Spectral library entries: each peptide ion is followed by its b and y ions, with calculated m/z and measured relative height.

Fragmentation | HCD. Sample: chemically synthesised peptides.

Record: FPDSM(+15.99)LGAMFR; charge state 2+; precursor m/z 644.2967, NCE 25
175.119/19 <y1>
245.128/23 <b2>
322.187/4 <y2>
360.155/12 <b3>
447.187/4 <b4>
453.228/7 <y3>
522.236/17 <y9++>
524.265/10 <y4>
570.762/100 <y10++>
581.286/28 <y5>
594.223/5 <b5>
694.370/18 <y6>
707.307/7 <b6>
841.406/25 <y7>
928.438/32 <y8>
966.406/3 <b9>
1043.465/26 <y9>
1140.518/12 <y10>

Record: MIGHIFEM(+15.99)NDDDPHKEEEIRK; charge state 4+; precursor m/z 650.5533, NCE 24
147.113/4 <y1>
245.132/11 <b2>
350.186/2 <b6++>
389.216/6 <y9+++>
414.707/5 <b7++>
416.298/2 <y3>
427.558/2 <y10+++>
439.212/4 <b4>
466.264/2 <y7++>
488.225/12 <b8++>
534.793/3 <y8++>
542.257/4 <y13+++>
545.246/3 <b9++>
545.341/1 <y4>
552.296/7 <b5>
583.320/100 <y9++>
591.269/8 <y14+++>
602.760/9 <b10++>
634.283/5 <y15+++>
640.833/6 <y10++>
660.273/4 <b11++>
683.306/5 <y16+++>
698.347/23 <y11++>
699.365/12 <b6>
717.787/12 <b12++>
721.000/4 <y17+++>
755.860/17 <y12++>
766.687/3 <y18+++>
785.694/42 <y19+++>
803.426/12 <y6>
812.882/28 <y13++>
818.367/7 <b20+++>
823.389/23 <y20+++>
828.407/10 <b7>
886.399/5 <y14++>
931.521/3 <y7>
950.921/3 <y15++>
975.443/4 <b8>
1024.455/5 <y16++>

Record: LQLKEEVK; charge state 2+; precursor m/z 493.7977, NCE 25
147.113/23 <y1>
242.150/66 <b2>
246.181/57 <y2>
355.234/10 <b3>
373.226/3 <y6++>
375.224/4 <y3>
437.256/26 <y7++>
483.329/2 <b4>
504.266/12 <y4>
612.372/4 <b5>
632.361/27 <y5>
741.414/44 <b6>
745.445/100 <y6>
840.483/18 <b7>
873.504/6 <y7>

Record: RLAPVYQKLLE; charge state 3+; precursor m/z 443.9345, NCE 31
148.060/17 <y1>
219.645/3 <b4++>
261.145/5 <y2>
270.192/3 <b2>
341.230/100 <b3>
397.226/3 <y6++>
438.282/4 <b4>
502.324/13 <y4>
535.329/9 <b9++>
537.351/50 <b5>
591.872/3 <b10++>
630.382/8 <y5>
700.414/7 <b6>
793.445/8 <y6>
828.473/7 <b7>
956.568/2 <b8>

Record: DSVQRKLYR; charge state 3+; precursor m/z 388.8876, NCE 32
175.119/36 <y1>
203.066/9 <b2>
338.182/20 <y2>
368.235/13 <y5++>
432.264/97 <y6++>
451.266/17 <y3>
481.798/100 <y7++>
525.314/43 <y8++>
579.361/11 <y4>
714.389/2 <b6>

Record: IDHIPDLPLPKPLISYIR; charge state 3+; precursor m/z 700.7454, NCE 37
175.119/19 <y1>
229.118/7 <b2>
240.134/4 <b4++>
288.203/2 <y2>
346.174/3 <b6++>
366.177/100 <b3>
431.263/5 <y7++>
451.266/14 <y3>
479.261/21 <b4>
495.311/4 <y8++>
538.298/9 <y4>
543.837/6 <y9++>
556.311/3 <b10++>
576.314/5 <b5>
648.906/12 <y11++>
651.382/12 <y5>
691.341/11 <b6>
705.448/11 <y12++>
764.466/7 <y6>
804.425/15 <b7>
811.487/18 <y14++>
861.519/86 <y7>
868.029/3 <y15++>
901.478/3 <b8>
989.614/7 <y8>
1086.667/62 <y9>
1199.751/9 <y10>
1296.804/17 <y11>

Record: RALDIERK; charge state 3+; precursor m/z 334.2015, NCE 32
147.113/5 <y1>
152.111/4 <y2++>
228.146/53 <b2>
273.174/9 <y4++>
303.214/20 <y2>
341.230/45 <b3>
432.257/76 <y3>
456.257/100 <b4>
545.341/19 <y4>
569.341/2 <b5>
660.367/9 <y5>
698.383/1 <b6>

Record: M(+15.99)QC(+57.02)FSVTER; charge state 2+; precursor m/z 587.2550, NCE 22
175.119/12 <y1>
276.101/58 <b2>
304.162/11 <y2>
405.209/38 <y3>
436.132/28 <b3>
449.708/5 <y7++>
504.278/16 <y4>
583.200/13 <b4>
591.310/41 <y5>
670.232/5 <b5>
738.378/59 <y6>
769.301/6 <b6>
898.409/100 <y7>
999.391/3 <b8>
1026.467/8 <y8>